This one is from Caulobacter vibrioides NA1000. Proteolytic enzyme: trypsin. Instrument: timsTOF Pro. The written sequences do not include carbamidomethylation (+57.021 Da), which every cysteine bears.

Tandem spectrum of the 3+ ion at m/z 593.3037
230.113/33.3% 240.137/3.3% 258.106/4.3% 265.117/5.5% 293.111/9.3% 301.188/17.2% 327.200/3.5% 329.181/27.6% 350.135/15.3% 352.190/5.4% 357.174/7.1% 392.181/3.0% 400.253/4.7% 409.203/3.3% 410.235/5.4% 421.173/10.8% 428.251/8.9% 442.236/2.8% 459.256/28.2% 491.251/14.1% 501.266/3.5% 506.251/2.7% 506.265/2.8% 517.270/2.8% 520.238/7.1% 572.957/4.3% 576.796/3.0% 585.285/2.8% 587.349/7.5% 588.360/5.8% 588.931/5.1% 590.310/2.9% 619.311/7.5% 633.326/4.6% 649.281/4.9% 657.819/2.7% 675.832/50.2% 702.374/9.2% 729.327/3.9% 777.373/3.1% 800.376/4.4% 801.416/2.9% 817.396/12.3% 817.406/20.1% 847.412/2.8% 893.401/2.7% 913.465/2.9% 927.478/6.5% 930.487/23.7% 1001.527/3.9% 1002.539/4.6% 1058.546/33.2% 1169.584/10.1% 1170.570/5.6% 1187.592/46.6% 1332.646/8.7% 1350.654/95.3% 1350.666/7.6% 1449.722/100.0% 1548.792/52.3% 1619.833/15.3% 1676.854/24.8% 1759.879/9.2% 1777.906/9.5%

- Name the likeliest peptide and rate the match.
  TGAVVYEGAIDDKPTNK, 99%

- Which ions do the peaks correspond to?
  y13	1449.722
y12	1350.654
y14	1548.792
y12²⁺	675.832
y11	1187.592
b3	230.113
y10	1058.546
y4	459.256
b4	329.181
y16	1676.854
y8	930.487
y7	817.406
a4	301.188
int(YEG)	350.135
y15	1619.833
int(VVYE)	491.251
int(YEGA)	421.173
y11-H2O	1169.584
precursor	1777.906
int(YE)	293.111
y6	702.374
b5	428.251
y12-H2O	1332.646
y5	587.349
int(GAID)	357.174
y11-NH3	1170.570
int(YE-CO)	265.117
b5-H2O	410.235
a5	400.253
y9 M+1	1002.539
y7-NH3	800.376
int(EGA)	258.106
y9	1001.527
int(KPT)	327.200
y9²⁺	501.266
y7²⁺	409.203
b8	777.373
int(VYE)	392.181
y15-H2O²⁺	801.416
y8-NH3	913.465
y11-H2O²⁺	585.285
y4-NH3	442.236

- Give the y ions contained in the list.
  y4, y5, y6, y7, y8, y9, y10, y11, y12, y13, y14, y15 and y16.

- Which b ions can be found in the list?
  b3, b4, b5 and b8.

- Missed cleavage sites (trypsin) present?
  Count: 0.